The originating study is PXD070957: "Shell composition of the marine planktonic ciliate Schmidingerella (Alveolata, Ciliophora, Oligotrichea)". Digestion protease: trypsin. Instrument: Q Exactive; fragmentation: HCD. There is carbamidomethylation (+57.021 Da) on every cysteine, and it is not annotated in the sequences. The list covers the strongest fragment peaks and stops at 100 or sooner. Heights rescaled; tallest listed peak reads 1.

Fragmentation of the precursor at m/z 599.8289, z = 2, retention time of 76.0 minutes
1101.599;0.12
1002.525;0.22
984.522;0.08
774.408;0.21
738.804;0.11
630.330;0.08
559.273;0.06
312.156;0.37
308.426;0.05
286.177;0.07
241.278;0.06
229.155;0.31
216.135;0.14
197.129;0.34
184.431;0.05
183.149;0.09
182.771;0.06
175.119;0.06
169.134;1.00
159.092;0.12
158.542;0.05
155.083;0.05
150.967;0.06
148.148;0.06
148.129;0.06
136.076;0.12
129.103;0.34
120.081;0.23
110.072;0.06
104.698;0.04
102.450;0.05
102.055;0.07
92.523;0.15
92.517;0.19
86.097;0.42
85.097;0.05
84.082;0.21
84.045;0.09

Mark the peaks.
229.155: y2; 286.177: y3; 1002.525: y9; 1101.599: y10; 197.129: b2; 312.156: b3; 984.522: y9-H2O; 169.134: a2; 155.083: int(GP); 216.135: int(SK); 84.082: K-NH3 immonium; 86.097: L/I immonium; 159.092: W immonium

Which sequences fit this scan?
PVDLSKWSGPL
Posterior probability: 99%
Close rivals: -

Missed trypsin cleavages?
Missed after K6; count 1.